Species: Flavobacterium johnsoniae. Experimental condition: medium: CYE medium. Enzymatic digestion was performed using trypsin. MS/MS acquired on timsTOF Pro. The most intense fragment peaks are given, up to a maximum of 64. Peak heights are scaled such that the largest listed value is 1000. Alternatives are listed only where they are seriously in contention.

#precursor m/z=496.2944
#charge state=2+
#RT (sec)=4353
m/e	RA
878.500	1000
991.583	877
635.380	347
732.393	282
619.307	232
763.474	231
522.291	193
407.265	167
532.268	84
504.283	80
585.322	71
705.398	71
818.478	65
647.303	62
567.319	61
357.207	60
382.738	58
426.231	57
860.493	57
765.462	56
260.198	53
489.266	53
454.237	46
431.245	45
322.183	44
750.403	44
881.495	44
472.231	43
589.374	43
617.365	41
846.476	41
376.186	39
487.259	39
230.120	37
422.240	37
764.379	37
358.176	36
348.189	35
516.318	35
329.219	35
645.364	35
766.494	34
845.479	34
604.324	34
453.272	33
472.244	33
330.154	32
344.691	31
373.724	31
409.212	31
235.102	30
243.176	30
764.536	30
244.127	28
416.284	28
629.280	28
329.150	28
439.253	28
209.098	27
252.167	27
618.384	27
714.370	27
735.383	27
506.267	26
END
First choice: IDKDIFIK (0.99)
Mods: none
Chemical formula: C47H78N10O13
Calculated mass: 990.5750 Da
Mass error: -0.7 ppm
Explained intensity: 64%
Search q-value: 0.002
Taxon: Flavobacterium johnsoniae
Observed mass: 990.574 Da
Ions assigned:
- y2, 260.198
- y3, 407.265
- y5, 635.380
- y6, 763.474
- y7, 878.500
- b3, 357.207
- b4, 472.244
- b5, 585.322
- b6, 732.393
- b7, 845.479
- y4-NH3²⁺, 252.167
- y5-H2O, 617.365
- y6-NH3²⁺, 373.724
- y7-H2O, 860.493
- y7-NH3²⁺, 431.245
- b4-H2O, 454.237
- b5-H2O, 567.319
- a3, 329.219
- precursor, 991.583
- int(DIF), 376.186
- int(KDIF), 504.283